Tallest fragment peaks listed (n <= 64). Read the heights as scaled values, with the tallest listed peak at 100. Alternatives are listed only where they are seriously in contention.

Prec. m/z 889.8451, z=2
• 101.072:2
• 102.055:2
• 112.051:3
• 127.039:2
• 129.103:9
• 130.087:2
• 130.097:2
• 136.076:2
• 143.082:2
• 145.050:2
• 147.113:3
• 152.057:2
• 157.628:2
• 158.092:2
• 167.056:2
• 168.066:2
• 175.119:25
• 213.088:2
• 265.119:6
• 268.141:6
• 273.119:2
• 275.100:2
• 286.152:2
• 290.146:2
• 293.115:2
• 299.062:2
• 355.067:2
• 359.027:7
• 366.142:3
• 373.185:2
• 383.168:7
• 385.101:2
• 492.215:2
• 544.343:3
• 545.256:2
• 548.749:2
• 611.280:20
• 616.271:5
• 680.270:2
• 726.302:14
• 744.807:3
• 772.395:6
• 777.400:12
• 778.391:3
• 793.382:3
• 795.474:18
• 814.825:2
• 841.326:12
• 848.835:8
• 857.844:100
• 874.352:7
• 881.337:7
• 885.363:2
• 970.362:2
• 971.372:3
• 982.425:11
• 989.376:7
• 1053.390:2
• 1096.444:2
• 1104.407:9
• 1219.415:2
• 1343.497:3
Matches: {"(pyro)-QRDIDDDEENEM(ox)DR": 0.99}
Elemental formula: C67H103N21O34S
Error: +3.3 ppm
Matched intensity: 63%
Backbone bonds with an ion: 9 of 13
Protein: Ubiquitin carboxyl-terminal hydrolase 36 (scny, Q9VRP5)
Residues whose order the peaks leave open: Q1-R2, I4-D5, N10-M12
Peak annotations:
• 101.072:2 immonium Q
• 102.055:2 immonium E
• 112.051:3 unassigned
• 127.039:2 unassigned
• 129.103:9 unassigned
• 130.087:2 unassigned
• 130.097:2 unassigned
• 136.076:2 unassigned
• 143.082:2 unassigned
• 145.050:2 unassigned
• 147.113:3 unassigned
• 152.057:2 unassigned
• 157.628:2 unassigned
• 158.092:2 y1-NH3
• 167.056:2 unassigned
• 168.066:2 unassigned
• 175.119:25 y1
• 213.088:2 unassigned
• 265.119:6 unassigned
• 268.141:6 b2
• 273.119:2 y2-NH3
• 275.100:2 unassigned
• 286.152:2 unassigned
• 290.146:2 y2
• 293.115:2 unassigned
• 299.062:2 unassigned
• 355.067:2 unassigned
• 359.027:7 unassigned
• 366.142:3 b3-NH3
• 373.185:2 y3-CH4SO
• 383.168:7 b3
• 385.101:2 unassigned
• 492.215:2 unassigned
• 544.343:3 unassigned
• 545.256:2 unassigned
• 548.749:2 unassigned
• 611.280:20 b5
• 616.271:5 y5-CH4SO
• 680.270:2 y5
• 726.302:14 b6
• 744.807:3 unassigned
• 772.395:6 unassigned
• 777.400:12 unassigned
• 778.391:3 unassigned
• 793.382:3 unassigned
• 795.474:18 unassigned
• 814.825:2 unassigned
• 841.326:12 b7
• 848.835:8 unassigned
• 857.844:100 parent-CH4SO²⁺
• 874.352:7 y7-CH4SO
• 881.337:7 parent-NH3²⁺
• 885.363:2 unassigned
• 970.362:2 b8
• 971.372:3 b8 13C
• 982.425:11 unassigned
• 989.376:7 y8-CH4SO
• 1053.390:2 y8
• 1096.444:2 unassigned
• 1104.407:9 y9-CH4SO
• 1219.415:2 unassigned
• 1343.497:3 unassigned

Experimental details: Species of origin: Drosophila melanogaster. Proteolysis was carried out with trypsin. Acquisition: HCD on Q Exactive.